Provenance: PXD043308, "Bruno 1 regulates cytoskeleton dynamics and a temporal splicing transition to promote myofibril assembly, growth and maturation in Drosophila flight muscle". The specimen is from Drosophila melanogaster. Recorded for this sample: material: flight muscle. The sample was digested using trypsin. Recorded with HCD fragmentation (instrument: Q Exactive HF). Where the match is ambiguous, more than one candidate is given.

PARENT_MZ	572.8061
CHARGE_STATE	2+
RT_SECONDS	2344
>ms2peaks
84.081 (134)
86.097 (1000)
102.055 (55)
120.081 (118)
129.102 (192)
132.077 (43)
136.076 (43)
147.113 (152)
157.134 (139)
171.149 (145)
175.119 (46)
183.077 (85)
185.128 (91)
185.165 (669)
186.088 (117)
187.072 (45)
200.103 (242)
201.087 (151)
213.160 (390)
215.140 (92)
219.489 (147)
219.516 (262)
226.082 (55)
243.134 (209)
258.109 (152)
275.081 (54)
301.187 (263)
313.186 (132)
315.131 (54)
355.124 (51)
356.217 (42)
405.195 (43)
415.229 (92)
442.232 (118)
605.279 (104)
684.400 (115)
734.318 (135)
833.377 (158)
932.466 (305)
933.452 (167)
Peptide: IVVVEAEEEK
Confidence in the match: very high
Mods: none | Precursor error: -4.1 ppm | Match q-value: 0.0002 | Source protein: Titin (sls, Q9I7U4) | Stretches of unproven order: I1-V2, A6-E7
Peak labels: imm. K-NH3 at 84.081, imm. L/I at 86.097, imm. E at 102.055, y1-H2O at 129.102, y1 at 147.113, int(EA-H2O) at 183.077, a2 at 185.165, int(EA) at 201.087, b2 at 213.160, y3 at 405.195, y5 at 605.279, y6 at 734.318, y7 at 833.377, y8 at 932.466